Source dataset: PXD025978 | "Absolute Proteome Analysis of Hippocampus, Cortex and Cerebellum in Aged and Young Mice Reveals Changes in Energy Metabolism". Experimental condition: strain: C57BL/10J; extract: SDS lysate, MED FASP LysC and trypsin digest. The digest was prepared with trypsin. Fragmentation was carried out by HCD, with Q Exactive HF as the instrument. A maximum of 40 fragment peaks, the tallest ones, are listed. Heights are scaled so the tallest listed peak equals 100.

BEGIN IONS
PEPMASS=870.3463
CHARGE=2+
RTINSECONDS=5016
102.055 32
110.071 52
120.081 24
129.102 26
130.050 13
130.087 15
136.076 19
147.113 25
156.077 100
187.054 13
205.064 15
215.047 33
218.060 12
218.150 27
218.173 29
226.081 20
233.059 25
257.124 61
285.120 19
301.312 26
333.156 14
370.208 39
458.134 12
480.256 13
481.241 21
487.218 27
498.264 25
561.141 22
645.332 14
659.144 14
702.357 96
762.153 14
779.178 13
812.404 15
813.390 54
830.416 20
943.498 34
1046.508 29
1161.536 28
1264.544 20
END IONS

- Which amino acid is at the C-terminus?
  H (histidine).

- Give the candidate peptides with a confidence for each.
  ECENCDCLQGFQLTH (prob. 99%)

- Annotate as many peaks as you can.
  102.055,a1
110.071,imm H
120.081,imm F
156.077,y1
205.064,a2
215.047,b2-H2O
218.060,internal NC
233.059,b2
257.124,y2
333.156,internal QGF
370.208,y3
458.134,b4-H2O
480.256,y4-H2O
481.241,y4-NH3
498.264,y4
561.141,b5-H2O
645.332,y5
702.357,y6
779.178,b7-H2O
812.404,y7-H2O
813.390,y7-NH3
830.416,y7
943.498,y8
1046.508,y9
1161.536,y10
1264.544,y11

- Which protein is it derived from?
  Tubulin beta-3 chain (Tubb3, Q9ERD7), residues 123 to 137.

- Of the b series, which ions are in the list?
  b2.

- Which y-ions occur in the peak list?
  y1, y2, y3, y4, y5, y6, y7, y8, y9, y10 and y11.